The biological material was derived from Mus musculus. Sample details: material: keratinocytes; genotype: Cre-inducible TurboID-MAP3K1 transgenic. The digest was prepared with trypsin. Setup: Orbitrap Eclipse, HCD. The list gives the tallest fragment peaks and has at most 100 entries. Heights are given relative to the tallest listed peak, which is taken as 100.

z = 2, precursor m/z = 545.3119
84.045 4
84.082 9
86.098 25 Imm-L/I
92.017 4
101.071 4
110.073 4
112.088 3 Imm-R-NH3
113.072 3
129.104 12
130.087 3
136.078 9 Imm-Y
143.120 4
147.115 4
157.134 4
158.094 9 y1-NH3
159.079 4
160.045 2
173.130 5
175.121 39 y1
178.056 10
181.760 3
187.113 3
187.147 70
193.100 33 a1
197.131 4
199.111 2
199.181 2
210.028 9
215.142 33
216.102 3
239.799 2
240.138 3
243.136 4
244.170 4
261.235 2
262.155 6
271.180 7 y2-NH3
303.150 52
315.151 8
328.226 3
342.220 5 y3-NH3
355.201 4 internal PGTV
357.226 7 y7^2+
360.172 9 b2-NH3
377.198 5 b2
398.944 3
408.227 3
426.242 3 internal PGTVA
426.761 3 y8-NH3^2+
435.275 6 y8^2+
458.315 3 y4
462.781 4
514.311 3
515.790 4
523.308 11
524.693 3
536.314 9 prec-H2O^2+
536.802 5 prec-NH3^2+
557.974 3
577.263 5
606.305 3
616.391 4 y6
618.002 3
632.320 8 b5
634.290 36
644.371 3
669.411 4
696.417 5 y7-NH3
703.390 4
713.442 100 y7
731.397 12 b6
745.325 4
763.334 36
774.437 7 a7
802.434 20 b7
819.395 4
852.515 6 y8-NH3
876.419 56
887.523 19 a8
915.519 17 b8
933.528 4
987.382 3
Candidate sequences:
1) [Carbamidomethyl]-YRPGTVALR - leaning